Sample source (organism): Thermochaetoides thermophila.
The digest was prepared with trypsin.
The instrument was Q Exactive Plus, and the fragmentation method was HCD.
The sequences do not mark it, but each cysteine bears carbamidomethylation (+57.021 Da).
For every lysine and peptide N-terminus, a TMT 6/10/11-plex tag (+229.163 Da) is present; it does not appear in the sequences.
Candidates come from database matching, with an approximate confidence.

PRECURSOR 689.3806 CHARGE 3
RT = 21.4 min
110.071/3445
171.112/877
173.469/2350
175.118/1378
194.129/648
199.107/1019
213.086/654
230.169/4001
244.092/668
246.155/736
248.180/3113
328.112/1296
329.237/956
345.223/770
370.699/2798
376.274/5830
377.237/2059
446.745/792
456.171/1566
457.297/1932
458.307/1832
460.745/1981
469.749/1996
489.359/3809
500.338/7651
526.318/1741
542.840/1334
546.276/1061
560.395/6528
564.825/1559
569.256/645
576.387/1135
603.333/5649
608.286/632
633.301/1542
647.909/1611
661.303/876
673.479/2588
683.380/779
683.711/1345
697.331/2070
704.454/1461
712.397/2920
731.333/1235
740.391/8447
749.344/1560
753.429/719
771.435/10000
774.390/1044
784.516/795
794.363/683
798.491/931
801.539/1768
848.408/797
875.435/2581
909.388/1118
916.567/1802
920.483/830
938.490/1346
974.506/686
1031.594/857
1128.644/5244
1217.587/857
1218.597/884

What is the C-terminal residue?
Lysine (K).

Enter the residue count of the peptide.
It contains 14 residues.

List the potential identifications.
* FPEHPTPDDQLALK (confidence 99%)

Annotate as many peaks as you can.
110.07 → immonium H
171.11 → int(PT-CO)
199.11 → int(PT)
213.09 → int(PD)
230.17 → tag ion
244.09 → int(DQ)
328.11 → int(PDD)
370.70 → b4^2
376.27 → y1
377.24 → b1
456.17 → int(PDDQ)
460.75 → b6-H2O^2
469.75 → b6^2
489.36 → y2
560.40 → y3
564.83 → y8^2
569.26 → int(PDDQL)
603.33 → b3
633.30 → b9^2
673.48 → y4
683.38 → parent-H2O^3
683.71 → parent-NH3^3
697.33 → b10^2
712.40 → a4
740.39 → b4
784.52 → y5-NH3
801.54 → y5
916.57 → y6
920.48 → b6-H2O
938.49 → b6
1031.59 → y7
1128.64 → y8

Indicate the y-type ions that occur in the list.
y1, y2, y3, y4, y5, y6, y7 and y8.

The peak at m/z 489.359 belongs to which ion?
m/z 489.359 is due to y2, that is, the last 2 residues (LK), charge 1+.

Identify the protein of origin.
Sulfhydryl oxidase (CTHT_0000090, G0RXR2, Chaetomium thermophilum), residues 111 to 124.

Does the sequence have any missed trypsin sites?
Zero.